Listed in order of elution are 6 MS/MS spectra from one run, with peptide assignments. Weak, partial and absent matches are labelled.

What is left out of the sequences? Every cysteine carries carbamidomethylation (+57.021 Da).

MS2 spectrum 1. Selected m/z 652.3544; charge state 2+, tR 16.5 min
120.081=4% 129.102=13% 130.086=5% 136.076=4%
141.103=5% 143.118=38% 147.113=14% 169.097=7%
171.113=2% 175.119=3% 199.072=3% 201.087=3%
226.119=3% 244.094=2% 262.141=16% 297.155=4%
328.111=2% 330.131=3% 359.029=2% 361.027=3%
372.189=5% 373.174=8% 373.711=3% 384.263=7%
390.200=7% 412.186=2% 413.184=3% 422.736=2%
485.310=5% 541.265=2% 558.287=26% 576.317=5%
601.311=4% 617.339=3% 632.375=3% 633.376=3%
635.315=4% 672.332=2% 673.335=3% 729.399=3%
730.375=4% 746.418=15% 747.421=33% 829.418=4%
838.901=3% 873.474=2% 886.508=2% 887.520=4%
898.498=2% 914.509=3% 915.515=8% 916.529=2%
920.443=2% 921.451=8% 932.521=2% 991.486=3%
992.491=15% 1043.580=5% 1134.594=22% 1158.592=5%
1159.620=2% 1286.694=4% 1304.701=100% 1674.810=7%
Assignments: a2 = 143.118; y5 = 558.287; y2 = 262.141; b7 = 746.418; y1 = 147.113; y1-H2O = 129.102; y3-NH3 = 373.174; b4 = 384.263; y3 = 390.200; y3-H2O = 372.189; b5 = 485.310; y1-NH3 = 130.086; immonium F = 120.081; internal PAQ = 297.155; y9 = 991.486; b7-NH3 = 729.399; b9 = 914.509; b6 = 632.375; b7^2+ = 373.711; internal PAQD = 412.186; b2 = 171.113; y8 = 920.443; y5-NH3 = 541.265; y6 = 672.332
Likeliest peptide: AVK(me)ATFNPAQDK
Confidence in the match: fairly confident

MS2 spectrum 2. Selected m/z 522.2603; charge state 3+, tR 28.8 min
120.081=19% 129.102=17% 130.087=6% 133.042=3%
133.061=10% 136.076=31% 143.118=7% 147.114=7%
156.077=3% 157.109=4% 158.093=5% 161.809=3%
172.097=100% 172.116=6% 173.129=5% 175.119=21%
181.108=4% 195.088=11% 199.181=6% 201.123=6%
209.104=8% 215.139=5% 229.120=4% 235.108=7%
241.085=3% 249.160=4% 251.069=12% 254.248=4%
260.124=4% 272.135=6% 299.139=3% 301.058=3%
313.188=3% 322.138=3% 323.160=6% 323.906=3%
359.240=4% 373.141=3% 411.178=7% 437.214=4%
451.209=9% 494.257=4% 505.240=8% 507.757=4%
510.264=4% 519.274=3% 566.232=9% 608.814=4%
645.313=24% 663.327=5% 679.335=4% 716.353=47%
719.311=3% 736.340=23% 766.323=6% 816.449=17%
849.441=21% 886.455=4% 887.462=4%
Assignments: y7 = 716.353; y6 = 645.313; b7 = 736.340; y1 = 175.119; b5 = 566.232; b4 = 451.209; b2 = 209.104; y6^2+ = 323.160; y1-NH3 = 158.093; y3 = 359.240; a2 = 181.108; y9 = 886.455; y1-H2O = 157.109; y4 = 519.274; immonium C(cam) = 133.042; b7-NH3 = 719.311
Likeliest peptide: AHNQDLGLAGS(-h2o)CLAR
Confidence in the match: fairly confident

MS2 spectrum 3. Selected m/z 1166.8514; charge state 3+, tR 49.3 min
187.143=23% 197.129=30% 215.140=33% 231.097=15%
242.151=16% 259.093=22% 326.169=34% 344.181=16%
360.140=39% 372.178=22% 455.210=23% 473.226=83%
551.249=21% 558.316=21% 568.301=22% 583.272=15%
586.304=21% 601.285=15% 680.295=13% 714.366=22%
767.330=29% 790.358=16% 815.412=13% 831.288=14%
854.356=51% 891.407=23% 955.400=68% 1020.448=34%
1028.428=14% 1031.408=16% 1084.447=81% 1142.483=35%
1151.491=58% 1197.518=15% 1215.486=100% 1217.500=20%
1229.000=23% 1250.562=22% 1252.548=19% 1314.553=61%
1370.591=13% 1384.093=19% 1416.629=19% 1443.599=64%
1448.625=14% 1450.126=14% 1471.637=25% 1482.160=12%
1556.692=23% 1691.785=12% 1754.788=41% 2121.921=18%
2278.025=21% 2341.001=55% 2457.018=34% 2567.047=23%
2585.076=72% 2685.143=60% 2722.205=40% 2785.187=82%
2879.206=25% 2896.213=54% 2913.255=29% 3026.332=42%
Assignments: y10 = 1215.486; b4 = 473.226; y24 = 2785.187; y9 = 1084.447; y22 = 2585.076; y8 = 955.400; y12 = 1443.599; y11 = 1314.553; y10-CH4SO = 1151.491; y20 = 2341.001; y25-NH3 = 2896.213; y7 = 854.356; y26 = 3026.332; y15 = 1754.788; internal TEE = 360.140; y19^2+ = 1142.483; b3-H2O = 326.169; y9-CH4SO = 1020.448; b2 = 215.140; b2-H2O = 197.129; y6 = 767.330; y25 = 2913.255; b4-H2O = 455.210; y8-CH4SO = 891.407; y13 = 1556.692; a2 = 187.143; y22-H2O = 2567.047; internal EEL = 372.178; b5-H2O = 568.301; internal EE = 259.093; y11-CH4SO = 1250.562; b6 = 714.366; y4 = 551.249; b5 = 586.304; a5 = 558.316; y24-H2O^2+ = 1384.093; internal LQ = 242.151; y7-CH4SO = 790.358; b3 = 344.181; internal TE = 231.097; y25-NH3^2+ = 1448.625; y5 = 680.295; b7 = 815.412
Likeliest peptide: LTEELQTVEN(deam)GYHDNPTLEVMETSSEM(ox)QEK
Confidence in the match: fairly confident

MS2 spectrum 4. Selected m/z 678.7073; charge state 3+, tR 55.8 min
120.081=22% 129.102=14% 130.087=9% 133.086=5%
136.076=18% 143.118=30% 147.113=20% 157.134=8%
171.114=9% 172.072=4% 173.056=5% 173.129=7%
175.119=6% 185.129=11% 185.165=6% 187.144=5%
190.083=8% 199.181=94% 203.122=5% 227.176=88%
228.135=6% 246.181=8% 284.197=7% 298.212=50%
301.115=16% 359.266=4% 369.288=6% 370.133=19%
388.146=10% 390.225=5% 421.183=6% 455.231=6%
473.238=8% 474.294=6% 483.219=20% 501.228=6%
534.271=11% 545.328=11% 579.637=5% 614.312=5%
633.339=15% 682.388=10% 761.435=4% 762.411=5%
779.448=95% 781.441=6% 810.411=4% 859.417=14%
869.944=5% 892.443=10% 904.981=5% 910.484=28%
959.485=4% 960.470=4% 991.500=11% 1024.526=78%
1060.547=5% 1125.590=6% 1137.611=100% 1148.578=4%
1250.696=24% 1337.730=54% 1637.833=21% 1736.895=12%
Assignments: y10 = 1137.611; y7 = 779.448; a2 = 199.181; b2 = 227.176; y9 = 1024.526; y12 = 1337.730; b3 = 298.212; internal AV-CO = 143.118; y8 = 910.484; y11 = 1250.696; y15 = 1637.833; y1 = 147.113; internal N(deam)GQ = 301.115; internal PHADIV = 633.339; y1-H2O = 129.102; y16 = 1736.895; y5 = 545.328; internal PHADI = 534.271; internal LA = 185.129; internal N(deam)GQS = 388.146; y6 = 682.388; internal AV = 171.114; y1-NH3 = 130.087; internal LA-CO = 157.134; y2 = 246.181; internal LAV = 284.197; internal PHAD = 421.183; y4 = 474.294; internal IN = 228.135; y7-NH3 = 762.411; y16^3+ = 579.637; internal N(deam)G = 173.056; y7^2+ = 390.225; y15-H2O^2+ = 810.411; y3 = 359.266; y7-H2O = 761.435
Likeliest peptide: ILAVN(deam)GQSIINMPHADIVK
Confidence in the match: fairly confident

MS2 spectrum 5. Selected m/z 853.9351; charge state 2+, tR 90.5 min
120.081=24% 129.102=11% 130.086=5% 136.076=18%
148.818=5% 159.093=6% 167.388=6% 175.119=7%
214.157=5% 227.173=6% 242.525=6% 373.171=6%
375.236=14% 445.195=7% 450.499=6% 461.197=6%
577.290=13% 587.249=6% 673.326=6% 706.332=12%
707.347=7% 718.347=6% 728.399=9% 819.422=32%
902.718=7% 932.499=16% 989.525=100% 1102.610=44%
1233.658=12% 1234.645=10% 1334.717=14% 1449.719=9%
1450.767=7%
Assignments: y9 = 989.525; y10 = 1102.610; y7 = 819.422; y8 = 932.499; y12 = 1334.717; y3 = 375.236; y5 = 577.290; y6 = 706.332; y11 = 1233.658; y13 = 1449.719; internal LQ(deam)SD = 445.195; y1 = 175.119; b4 = 373.171; b7 = 718.347; internal LL = 227.173; b6-H2O = 587.249
Likeliest peptide: GSLDTMLGLLQ(deam)SDLSR
Confidence in the match: confident

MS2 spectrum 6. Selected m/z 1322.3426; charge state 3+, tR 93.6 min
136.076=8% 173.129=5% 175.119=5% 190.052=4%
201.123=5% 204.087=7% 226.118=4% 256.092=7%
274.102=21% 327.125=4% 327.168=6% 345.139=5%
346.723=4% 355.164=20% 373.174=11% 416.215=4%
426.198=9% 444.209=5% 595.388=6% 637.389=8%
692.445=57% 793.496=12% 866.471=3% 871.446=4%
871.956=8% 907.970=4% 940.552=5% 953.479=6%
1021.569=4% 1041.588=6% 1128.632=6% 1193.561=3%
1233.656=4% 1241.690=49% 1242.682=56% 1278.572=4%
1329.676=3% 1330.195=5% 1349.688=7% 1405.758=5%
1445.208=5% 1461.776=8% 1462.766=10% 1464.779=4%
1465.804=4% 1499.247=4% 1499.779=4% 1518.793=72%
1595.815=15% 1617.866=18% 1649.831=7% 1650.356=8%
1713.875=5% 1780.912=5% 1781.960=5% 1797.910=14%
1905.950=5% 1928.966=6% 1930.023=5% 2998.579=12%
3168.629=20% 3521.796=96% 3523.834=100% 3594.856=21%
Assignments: y32 = 3521.796; y14 = 1518.793; y6 = 692.445; y11 = 1241.690; b3 = 274.102; b4-H2O = 355.164; y15 = 1617.866; y7 = 793.496; b4 = 373.174; b5-H2O = 426.198; immonium Y = 136.076; y13 = 1461.776; b3-H2O = 256.092; y9 = 1041.588; y5 = 595.388; y10 = 1128.632; b5 = 444.209; internal TV = 201.123; internal TV-CO = 173.129; y16 = 1780.912; y1 = 175.119; y8 = 940.552; internal APG = 226.118; b15 = 1464.779; a5 = 416.215; y6^2+ = 346.723
Likeliest peptide: GDTVAPGAEGLLNLRPDDFVFYVGGYP(ox)STFTPPPLLR
Confidence in the match: tentative

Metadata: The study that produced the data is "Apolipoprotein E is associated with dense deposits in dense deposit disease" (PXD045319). The sample is from Homo sapiens. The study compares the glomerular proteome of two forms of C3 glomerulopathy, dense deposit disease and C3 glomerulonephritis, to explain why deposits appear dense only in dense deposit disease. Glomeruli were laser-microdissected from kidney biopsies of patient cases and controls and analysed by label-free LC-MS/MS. Experimental condition: material: laser-microdissected glomeruli (FFPE kidney biopsy). Digested with trypsin.